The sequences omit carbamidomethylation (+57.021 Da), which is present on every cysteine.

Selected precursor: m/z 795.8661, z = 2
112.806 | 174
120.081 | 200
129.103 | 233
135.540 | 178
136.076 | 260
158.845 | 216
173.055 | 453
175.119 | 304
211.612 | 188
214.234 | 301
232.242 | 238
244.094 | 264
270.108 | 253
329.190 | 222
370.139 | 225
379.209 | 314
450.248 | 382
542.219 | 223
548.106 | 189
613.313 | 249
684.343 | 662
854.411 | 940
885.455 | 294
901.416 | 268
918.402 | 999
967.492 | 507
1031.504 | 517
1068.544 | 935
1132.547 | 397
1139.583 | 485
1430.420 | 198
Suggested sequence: DGAGSATLSM[Oxidation]AYAGFR, probability 99%
Calculated mass: 1589.7144 Da; Precursor mass error: +2.0 ppm; Share of listed intensity explained: 69%; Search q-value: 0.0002; Precursor neutral mass: 1589.718 Da
Fragment annotation:
mz,ion
120.08,immonium F
136.08,immonium Y
173.06,b2
175.12,y1
244.09,b3
370.14,b5-18
379.21,y3
450.25,y4
542.22,b7-18
613.31,y5
684.34,y6
854.41,y8-64
918.40,y8
1031.50,y9
1068.54,y10-64
1132.55,y10
1139.58,y11-64

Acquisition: Taxonomy: Aspergillus brasiliensis CBS 101740. Recorded for this sample: strain: CBS 101740; material: conidia; treatment: pulsed light; dose: 1.24 J/cm2. Peptides were generated by digestion with trypsin. The instrument used was Q Exactive HF.